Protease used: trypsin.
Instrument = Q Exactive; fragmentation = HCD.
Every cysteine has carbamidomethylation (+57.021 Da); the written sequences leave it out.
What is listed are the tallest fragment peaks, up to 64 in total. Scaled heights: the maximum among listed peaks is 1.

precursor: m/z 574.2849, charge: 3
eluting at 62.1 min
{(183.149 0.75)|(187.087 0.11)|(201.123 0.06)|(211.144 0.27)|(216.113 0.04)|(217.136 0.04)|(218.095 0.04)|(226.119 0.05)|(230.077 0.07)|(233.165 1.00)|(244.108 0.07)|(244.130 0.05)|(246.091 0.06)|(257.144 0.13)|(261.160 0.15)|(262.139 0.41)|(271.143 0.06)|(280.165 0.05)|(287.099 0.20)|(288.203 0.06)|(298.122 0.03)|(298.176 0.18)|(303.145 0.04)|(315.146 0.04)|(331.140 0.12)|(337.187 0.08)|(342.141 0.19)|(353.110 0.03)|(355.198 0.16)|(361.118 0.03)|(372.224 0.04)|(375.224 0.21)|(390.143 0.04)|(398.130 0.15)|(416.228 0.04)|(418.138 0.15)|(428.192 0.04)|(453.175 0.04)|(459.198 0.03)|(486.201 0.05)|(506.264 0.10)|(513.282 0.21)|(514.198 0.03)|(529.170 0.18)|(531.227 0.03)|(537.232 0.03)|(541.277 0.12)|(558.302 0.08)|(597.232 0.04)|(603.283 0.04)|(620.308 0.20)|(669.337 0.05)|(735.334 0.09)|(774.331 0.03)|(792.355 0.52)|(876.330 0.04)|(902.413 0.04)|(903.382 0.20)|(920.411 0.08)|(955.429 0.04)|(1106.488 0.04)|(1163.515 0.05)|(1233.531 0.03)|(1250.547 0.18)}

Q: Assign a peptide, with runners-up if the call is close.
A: FIPISGWQGDNMIDK [0.99]

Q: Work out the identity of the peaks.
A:
a(2): 233.17
int IP-CO: 183.15
y(7): 792.36
y(2): 262.14
int IP: 211.14
y(3): 375.22
y(8)-NH3: 903.38
y(5): 620.31
int GDN: 287.10
int PIS: 298.18
y(11): 1250.55
int PISG: 355.20
b(2): 261.16
int GDNM: 418.14
int PISGW: 541.28
int SGW: 331.14
y(4): 506.26
y(6): 735.33
y(8): 920.41
int DN: 230.08
int GW: 244.11
int IS: 201.12
int NM: 246.09
int PIS-H2O: 280.17
y(10): 1163.52
int PISGWQ: 669.34
y(2)-H2O: 244.13
int GW-CO: 216.11
y(5)-NH3: 603.28
int NM-CO: 218.10
y(9): 1106.49
int WQ: 315.15
int DNM: 361.12
y(11)-NH3: 1233.53
int SGWQ: 459.20